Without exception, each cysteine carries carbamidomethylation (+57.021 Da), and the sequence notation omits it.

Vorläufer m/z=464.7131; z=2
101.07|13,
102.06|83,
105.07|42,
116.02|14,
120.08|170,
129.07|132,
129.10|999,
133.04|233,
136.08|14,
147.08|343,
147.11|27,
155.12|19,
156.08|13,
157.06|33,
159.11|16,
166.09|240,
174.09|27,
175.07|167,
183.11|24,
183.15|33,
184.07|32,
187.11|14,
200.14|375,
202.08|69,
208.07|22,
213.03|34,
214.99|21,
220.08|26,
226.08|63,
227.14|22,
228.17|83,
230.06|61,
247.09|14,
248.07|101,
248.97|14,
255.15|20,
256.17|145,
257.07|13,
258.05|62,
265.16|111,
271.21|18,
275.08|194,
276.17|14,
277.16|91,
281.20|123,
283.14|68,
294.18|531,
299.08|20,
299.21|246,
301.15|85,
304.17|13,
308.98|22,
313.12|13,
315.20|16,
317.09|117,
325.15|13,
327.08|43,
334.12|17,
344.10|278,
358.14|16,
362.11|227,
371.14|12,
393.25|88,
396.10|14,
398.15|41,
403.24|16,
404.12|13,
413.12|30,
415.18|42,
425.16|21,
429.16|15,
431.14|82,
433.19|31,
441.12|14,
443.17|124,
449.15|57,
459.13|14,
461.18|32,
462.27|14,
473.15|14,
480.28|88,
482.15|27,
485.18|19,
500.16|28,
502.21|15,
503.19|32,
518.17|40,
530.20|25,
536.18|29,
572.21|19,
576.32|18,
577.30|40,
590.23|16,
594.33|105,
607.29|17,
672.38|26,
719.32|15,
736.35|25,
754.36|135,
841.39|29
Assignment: SSCNSVKF
Chance of being right: 0.99
Also possible: none close
Mods: only the fixed ones
Elemental formula: C38H61N11O14S
Calculated mass: 927.4120 Da
Precursor mass error: -0.4 ppm
Intensity explained: 45%
Bonds covered: 7 of 7
Protein's organism: Caenorhabditis elegans
Observed mass: 927.412 Da
Ions assigned: y1 +F (166.09), y2 +K (294.18), y3 +V (393.25), y4 +S (480.28), y5 +N (594.33), y6 +C (754.36), y7 +S (841.39), b2 +SS (175.07), b4 +CN (449.15), b5 +S (536.18), y2-H2O (276.17), y2-NH3 (277.16), y4-H2O (462.27), y5-H2O (576.32), y5-NH3 (577.30), y6-H2O (736.35), b2-H2O (157.06), b3-H2O (317.09), b4-H2O (431.14), b5-H2O (518.17), a2 (147.08), int(NSV-H2O) (283.14), int(NSV) (301.15), int(SVK) (315.20), int(SCN-H2O) (344.10), int(SCN) (362.11), int(CNSV) (461.18), imm(F) (120.08), imm(C(cam)) (133.04)

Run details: The sample comes from Caenorhabditis elegans. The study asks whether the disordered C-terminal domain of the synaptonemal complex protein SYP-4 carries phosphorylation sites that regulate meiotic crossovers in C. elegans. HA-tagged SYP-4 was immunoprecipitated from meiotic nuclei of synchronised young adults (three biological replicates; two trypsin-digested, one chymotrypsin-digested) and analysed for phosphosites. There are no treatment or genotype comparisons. Digestion of the proteins employed chymotrypsin.